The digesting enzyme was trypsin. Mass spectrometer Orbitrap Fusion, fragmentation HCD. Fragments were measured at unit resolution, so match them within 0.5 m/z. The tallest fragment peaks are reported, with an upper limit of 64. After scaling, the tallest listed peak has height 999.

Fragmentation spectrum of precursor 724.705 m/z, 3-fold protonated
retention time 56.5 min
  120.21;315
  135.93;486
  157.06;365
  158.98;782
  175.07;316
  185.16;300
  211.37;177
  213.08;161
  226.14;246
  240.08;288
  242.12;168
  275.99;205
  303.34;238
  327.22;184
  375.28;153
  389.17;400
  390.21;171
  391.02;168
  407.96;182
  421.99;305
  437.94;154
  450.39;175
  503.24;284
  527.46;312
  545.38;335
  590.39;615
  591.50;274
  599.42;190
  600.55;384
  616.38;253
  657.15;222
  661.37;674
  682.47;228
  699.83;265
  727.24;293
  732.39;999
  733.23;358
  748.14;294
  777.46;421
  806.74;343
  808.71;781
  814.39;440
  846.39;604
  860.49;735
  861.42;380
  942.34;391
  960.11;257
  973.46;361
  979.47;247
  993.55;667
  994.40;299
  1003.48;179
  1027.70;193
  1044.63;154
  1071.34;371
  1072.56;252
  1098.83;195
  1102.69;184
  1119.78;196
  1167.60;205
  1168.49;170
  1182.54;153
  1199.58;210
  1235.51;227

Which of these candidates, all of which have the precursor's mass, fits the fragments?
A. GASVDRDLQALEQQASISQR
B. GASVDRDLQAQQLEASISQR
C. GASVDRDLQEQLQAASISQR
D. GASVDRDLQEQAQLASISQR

Option C. b and y ions matched in the spectrum: 10 for A, 10 for B, 17 for C and 15 for D.

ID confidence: confident
Peak identities:
732.39  y_7
860.49  y_8
661.37  y_6
590.39  y_5
814.39  b_8
942.34  b_9
600.55  b_11++
861.42  y_8 iso1
157.06  y_1-H2O
973.46  y_9
733.23  y_7 iso1
175.07  y_1
527.46  b_10-H2O++
503.24  y_4
591.50  y_5 iso1
979.47  y_17++
657.15  b_12++
1199.58  b_11
407.96  b_8++
390.21  y_3
1182.54  b_11-NH3